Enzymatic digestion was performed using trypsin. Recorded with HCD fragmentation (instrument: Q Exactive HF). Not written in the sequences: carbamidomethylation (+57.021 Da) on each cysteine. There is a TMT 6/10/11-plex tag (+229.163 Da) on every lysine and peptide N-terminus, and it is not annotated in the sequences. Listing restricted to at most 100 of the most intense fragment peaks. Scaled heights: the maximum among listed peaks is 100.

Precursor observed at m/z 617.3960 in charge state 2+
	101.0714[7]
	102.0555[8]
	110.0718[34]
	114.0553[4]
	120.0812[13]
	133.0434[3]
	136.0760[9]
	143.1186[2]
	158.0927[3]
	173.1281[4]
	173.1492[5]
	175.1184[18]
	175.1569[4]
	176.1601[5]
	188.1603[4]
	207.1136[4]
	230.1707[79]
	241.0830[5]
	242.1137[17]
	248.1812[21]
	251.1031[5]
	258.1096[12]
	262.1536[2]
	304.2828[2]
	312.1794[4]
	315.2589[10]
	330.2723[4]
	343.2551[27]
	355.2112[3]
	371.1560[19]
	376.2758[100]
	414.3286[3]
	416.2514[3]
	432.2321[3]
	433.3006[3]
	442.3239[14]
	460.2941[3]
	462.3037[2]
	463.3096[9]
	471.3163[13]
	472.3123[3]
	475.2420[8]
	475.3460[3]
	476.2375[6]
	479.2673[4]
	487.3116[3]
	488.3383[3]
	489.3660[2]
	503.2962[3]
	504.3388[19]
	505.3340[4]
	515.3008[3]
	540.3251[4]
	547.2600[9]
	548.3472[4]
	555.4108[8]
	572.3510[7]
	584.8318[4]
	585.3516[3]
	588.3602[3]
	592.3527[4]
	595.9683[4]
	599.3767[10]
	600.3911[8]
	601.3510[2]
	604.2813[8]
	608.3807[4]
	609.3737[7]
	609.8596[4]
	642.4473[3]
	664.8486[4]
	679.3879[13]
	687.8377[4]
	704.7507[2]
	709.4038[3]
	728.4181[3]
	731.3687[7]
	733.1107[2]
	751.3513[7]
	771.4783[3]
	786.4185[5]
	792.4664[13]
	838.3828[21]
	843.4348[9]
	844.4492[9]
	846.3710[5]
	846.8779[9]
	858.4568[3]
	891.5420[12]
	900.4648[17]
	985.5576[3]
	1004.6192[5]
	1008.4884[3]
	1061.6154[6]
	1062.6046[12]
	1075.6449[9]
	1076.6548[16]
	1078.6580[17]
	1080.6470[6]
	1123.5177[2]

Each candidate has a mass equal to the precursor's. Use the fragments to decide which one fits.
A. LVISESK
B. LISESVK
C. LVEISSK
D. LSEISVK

Final answer: A, LVISESK.

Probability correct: 0.99
What each peak is: 376.2758 y1 | 230.1707 intact tag | 343.2551 b1 | 442.3239 b2 | 792.4664 y5 | 679.3879 y4 | 891.5420 y6 | 315.2589 a1 | 463.3096 y2 | 555.4108 b3 | 102.0555 immonium E | 608.3807 prec-H2O^2+ | 592.3527 y3 | 771.4783 b5 | 642.4473 b4 | 414.3286 a2
Probably mixed in: LQQEDGISFEYHR (3+), giving 175.1184 y1 | 312.1794 y2 | 471.3163 b2 | 475.2420 y3 | 599.3767 b3 | 728.4181 b4 | 751.3513 y5 | 838.3828 y6 | 900.4648 b6 | 1008.4884 y8 | 1123.5177 y9